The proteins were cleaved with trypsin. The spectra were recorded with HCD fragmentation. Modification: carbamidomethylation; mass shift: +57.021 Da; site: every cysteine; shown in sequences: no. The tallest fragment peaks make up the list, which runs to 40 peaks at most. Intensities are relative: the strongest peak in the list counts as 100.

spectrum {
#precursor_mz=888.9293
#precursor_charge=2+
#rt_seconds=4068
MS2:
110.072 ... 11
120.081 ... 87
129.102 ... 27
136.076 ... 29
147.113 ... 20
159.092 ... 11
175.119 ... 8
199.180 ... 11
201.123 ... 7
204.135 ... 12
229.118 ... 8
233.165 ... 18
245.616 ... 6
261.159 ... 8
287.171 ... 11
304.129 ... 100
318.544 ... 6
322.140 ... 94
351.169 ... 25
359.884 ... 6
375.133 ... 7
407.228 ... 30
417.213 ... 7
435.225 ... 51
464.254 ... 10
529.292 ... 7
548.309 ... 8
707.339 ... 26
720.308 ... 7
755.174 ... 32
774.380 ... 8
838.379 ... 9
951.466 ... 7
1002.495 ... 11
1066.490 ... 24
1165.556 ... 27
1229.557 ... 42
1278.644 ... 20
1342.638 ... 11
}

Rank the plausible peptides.
SSFIIYDIMNELM[Oxidation]GK [confident, 99%]

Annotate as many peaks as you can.
304.129 → b3-18
322.140 → b3
120.081 → F immonium
435.225 → b4
1229.557 → y10
407.228 → a4
136.076 → Y immonium
1165.556 → y10-64
129.102 → y1-18
707.339 → y6
351.169 → y3
1066.490 → y9
147.113 → y1
1278.644 → y11-64
233.165 → int(FI-28)
204.135 → y2
287.171 → y3-64
1002.495 → y9-64
1342.638 → y11
464.254 → y4
838.379 → y7
548.309 → b5
774.380 → y7-64
229.118 → int(DI)
261.159 → int(FI)
417.213 → b4-18
201.123 → int(DI-28)
951.466 → y8
375.133 → int(MNE)

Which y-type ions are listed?
y1, y2, y3, y4, y6, y7, y8, y9, y10 and y11.

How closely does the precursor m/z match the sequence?
The error is -1.9 ppm, given a calculated m/z of 888.9310.

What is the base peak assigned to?
That's b3-18 at m/z 304.129, in other words the first 3 residues (SSF), charge 1+ after loss of water.

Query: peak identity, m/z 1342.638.
Identity of m/z 1342.638: y11 - the last 11 residues (IYDIMNELMGK), charge 1+.